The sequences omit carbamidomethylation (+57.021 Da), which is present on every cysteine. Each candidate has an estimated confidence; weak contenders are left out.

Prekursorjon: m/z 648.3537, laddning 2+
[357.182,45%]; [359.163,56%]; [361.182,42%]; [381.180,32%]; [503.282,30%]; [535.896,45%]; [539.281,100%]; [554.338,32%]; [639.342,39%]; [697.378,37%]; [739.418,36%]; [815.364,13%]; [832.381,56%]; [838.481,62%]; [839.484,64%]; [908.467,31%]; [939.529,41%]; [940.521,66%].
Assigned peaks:
y5: 503.282
y7: 739.418
y8: 838.481
y9: 939.529
b4: 357.182
b6-H2O: 539.281
p-H2O++: 639.342
y8 iso1: 839.484
ID: DAAVTVVHSATPK 90%
Modifications: none | Elemental formula: C56H94N16O19 | Theoretical neutral mass: 1294.6881 Da | Intensity explained: 50% | Protein match: Uncharacterized protein (CHLRE_17g698450v5, A0A2K3CNR2) | Protein positions: 209-221 | Taxon: Chlamydomonas reinhardtii | Order not shown by the fragments: D1-V4, V7-H8, S9-K13

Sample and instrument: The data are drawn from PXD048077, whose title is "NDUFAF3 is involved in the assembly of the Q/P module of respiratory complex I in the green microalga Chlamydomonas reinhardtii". The sample comes from Chlamydomonas reinhardtii. The study asks how mitochondrial complex I, including the ferredoxin bridge and carbonic anhydrase domain, is assembled in Chlamydomonas reinhardtii, focusing on the assembly factor NDUFAF3. Mitochondria from a strain with C-terminally 3xFLAG-tagged NDUFAF3 were used for anti-FLAG immunoprecipitations, compared with wild-type mitochondria. Protein G immunoprecipitations with or without TYKY antibodies were also run, and interacting proteins were identified by mass spectrometry. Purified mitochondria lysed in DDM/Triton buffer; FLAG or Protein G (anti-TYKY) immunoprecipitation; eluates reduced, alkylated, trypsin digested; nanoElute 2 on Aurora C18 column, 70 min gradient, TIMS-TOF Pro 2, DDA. Recorded for this sample: material: purified mitochondria; extract: immunoprecipitation eluate. Digested with trypsin. Tandem mass spectra were obtained on Q Exactive.